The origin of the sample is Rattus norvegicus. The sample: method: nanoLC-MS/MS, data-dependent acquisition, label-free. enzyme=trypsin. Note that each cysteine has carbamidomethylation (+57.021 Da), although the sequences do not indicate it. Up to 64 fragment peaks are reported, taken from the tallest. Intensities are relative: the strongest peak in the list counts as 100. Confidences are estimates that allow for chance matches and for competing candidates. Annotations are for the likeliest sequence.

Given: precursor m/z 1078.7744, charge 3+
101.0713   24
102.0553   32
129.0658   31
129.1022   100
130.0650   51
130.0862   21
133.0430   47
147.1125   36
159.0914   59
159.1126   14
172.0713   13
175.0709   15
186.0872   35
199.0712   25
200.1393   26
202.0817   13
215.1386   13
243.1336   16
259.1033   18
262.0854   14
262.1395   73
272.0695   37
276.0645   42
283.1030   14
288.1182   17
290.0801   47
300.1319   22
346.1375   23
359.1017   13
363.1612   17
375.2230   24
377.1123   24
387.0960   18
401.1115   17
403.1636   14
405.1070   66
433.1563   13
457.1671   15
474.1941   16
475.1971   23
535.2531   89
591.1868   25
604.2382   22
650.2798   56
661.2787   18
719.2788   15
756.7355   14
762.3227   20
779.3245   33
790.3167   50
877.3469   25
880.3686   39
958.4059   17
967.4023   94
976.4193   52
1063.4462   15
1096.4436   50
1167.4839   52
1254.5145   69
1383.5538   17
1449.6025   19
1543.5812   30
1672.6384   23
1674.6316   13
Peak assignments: [(147.1125, "y1 +K"), (262.1395, "y2 +D"), (375.2230, "y3 +I"), (535.2531, "y4 +C"), (650.2798, "y5 +D"), (779.3245, "y6 +E"), (880.3686, "y7 +T"), (967.4023, "y8 +S"), (1096.4436, "y9 +E"), (1167.4839, "y10 +A"), (1254.5145, "y11 +S"), (1383.5538, "y12 +E"), (1543.5812, "y13 +C"), (1672.6384, "y14 +E"), (200.1393, "b2 +AK"), (475.1971, "b4 +CD"), (604.2382, "b5 +E"), (790.3167, "b6 +W"), (877.3469, "b7 +S"), (976.4193, "b8 +V"), (1063.4462, "b9 +S"), (661.2787, "b12(2+) +SNG"), (1449.6025, "b13 +Q"), (129.1022, "y1-H2O"), (130.0862, "y1-NH3"), (958.4059, "b8-H2O"), (762.3227, "a6"), (172.0713, "internal NG"), (175.0709, "internal SS"), (186.0872, "internal GQ"), (202.0817, "internal SN"), (215.1386, "internal IE-CO"), (243.1336, "internal IE"), (259.1033, "internal SNG"), (262.0854, "internal EC-CO"), (272.0695, "internal EC-H2O"), (276.0645, "internal CD"), (288.1182, "internal ESA"), (290.0801, "internal EC"), (300.1319, "internal NGQ"), (346.1375, "internal SSNG"), (359.1017, "internal CES-H2O"), (377.1123, "internal CES"), (387.0960, "internal CDE-H2O"), (403.1636, "internal EWS"), (405.1070, "internal CDE"), (433.1563, "internal STED"), (591.1868, "internal CDEW"), (101.0713, "imm Q"), (102.0553, "imm E"), (133.0430, "imm C(cam)"), (159.0914, "imm W")]
Sequence: AKCDEWSVSSNGQIECESAESTEDCIDK (99%)
Calculated mass: 3233.3071 Da | Bonds covered: 23 of 27 | Precursor neutral mass: 3233.301 Da | Residues whose order the peaks leave open: A1-K2, C3-D4, S10-G12